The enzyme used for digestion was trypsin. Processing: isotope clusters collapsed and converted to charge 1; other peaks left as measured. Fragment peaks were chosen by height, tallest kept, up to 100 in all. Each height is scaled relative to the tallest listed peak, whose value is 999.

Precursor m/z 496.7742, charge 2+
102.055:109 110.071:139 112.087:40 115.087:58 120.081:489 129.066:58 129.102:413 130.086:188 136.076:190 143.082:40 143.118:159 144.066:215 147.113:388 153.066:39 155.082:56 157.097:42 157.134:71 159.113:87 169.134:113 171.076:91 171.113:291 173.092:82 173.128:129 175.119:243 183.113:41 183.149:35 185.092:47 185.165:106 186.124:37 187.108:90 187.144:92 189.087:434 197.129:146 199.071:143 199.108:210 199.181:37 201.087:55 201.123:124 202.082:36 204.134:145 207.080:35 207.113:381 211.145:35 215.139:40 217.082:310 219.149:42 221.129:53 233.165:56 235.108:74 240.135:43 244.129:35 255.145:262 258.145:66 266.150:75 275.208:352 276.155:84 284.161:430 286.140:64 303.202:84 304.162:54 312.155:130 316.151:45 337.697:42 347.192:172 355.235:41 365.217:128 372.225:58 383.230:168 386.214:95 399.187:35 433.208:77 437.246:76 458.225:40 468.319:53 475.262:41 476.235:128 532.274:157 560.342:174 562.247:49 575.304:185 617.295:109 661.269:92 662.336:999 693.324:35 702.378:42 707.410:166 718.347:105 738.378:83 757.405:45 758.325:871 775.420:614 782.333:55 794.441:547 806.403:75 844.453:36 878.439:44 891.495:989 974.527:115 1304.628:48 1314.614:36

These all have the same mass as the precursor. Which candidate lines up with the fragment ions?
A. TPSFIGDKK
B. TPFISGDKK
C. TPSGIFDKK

The answer is TPSFIGDKK, option A. The matched b and y ions number 10 for A, 6 for B and 8 for C.

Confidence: 0.99
Assignments: 147.113: y_1+, 275.208: y_2+, 560.342: y_5+, 707.410: y_6+, 794.441: y_7+, 891.495: y_8+, 199.108: b_2+, 286.140: b_3+, 433.208: b_4+, 718.347: b_7+, 129.102: y_1-H2O+, 130.086: y_1-NH3+, 372.225: y_3-H2O+, 437.246: y_8-H2O++, 171.113: a_2+, 258.145: a_3+, 617.295: internal-PSFIGD, 120.081: imm. F